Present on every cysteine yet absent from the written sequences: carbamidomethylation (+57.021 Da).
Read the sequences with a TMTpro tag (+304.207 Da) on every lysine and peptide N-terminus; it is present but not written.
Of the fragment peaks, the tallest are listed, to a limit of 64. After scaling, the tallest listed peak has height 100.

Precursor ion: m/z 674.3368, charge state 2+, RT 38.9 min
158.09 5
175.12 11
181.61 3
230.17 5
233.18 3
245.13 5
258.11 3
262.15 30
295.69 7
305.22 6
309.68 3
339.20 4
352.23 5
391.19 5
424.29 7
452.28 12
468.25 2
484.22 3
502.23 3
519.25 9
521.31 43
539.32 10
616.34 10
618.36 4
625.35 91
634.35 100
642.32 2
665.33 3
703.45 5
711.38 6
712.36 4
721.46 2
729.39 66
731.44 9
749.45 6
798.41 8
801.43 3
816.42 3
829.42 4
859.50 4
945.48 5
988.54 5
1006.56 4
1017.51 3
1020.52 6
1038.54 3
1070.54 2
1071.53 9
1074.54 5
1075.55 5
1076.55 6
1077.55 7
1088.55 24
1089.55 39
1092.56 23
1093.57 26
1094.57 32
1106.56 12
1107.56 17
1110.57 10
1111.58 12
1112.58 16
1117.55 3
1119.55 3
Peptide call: FS[Phospho]PIQESR
Confidence: 0.99
PTMs: phosphorylation on S2
Share of listed intensity explained: 45%
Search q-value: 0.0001
Protein's organism: Mus musculus
Precursor neutral mass: 1346.659 Da
Peak assignments:
y1 +R	175.12
y2 +S	262.15
y3 +E	391.19
y4 +Q	519.25
y6 +PI	729.39
b1 +F	452.28
b4 +S[Phospho]PI	829.42
y1-NH3	158.09
y2-NH3	245.13
y4-NH3	502.23
y6-H2O	711.38
y6-NH3	712.36
y7-H3PO4	798.41
b2-H3PO4	521.31
b3-H3PO4	618.36
b4-H3PO4	731.44
b5-H3PO4	859.50
b6-H3PO4	988.54
a1	424.29
a4	801.43
parent-H3PO4(2+)	625.35
parent-H2O(2+)	665.33
int QE	258.11
int PIQ	339.20
int PIQE	468.25
intact tag	305.22

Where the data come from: The material is from Mus musculus. Conditions of this sample: strain: C57BL/6J; material: substantia nigra; extract: phosphopeptide enrichment (Fe-NTA); method: TMTpro multiplex, Orbitrap LC-MS/MS; mixed conditions: alpha-synuclein monomer or preformed fibril injection, normoxia (21% oxygen) or hypoxia (11% oxygen). The protease here was trypsin. Method used for fragmentation: HCD.